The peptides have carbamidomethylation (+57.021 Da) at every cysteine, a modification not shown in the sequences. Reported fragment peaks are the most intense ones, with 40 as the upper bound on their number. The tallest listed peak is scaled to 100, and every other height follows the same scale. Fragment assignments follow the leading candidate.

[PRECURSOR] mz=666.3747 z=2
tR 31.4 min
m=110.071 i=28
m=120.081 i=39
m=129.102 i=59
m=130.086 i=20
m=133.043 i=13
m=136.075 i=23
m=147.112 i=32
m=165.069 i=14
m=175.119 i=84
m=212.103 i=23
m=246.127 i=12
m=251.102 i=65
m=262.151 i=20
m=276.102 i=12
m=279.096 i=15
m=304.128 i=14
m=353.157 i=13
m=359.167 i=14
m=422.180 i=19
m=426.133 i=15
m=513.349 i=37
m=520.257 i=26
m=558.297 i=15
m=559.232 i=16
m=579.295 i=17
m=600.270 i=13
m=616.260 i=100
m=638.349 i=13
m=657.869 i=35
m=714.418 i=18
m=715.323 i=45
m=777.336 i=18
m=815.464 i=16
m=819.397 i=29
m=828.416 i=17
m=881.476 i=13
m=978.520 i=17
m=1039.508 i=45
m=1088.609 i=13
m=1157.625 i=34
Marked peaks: 120.081 -> Imm-F; 175.119 -> y1; 359.167 -> b3; 513.349 -> y4; 819.397 -> b7; 1088.609 -> y9; 1157.625 -> b10
Best hit: SRDLFAEPIKR
How sure: 90%
PTMs: none; Chemical formula: C59H98N18O17; Error: -0.7 ppm; Share of listed intensity explained: 23%; Protein: Phosphoglycerate kinase (A0A7M7LML8); Protein positions: 371-381; Observed mass: 1330.735 Da; Order not fixed by the main ion series: S1-R2, L4-E7, P8-K10

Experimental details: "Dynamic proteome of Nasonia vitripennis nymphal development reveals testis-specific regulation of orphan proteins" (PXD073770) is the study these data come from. Material from Nasonia vitripennis was analysed. The protease here was trypsin. Recorded on Q Exactive HF.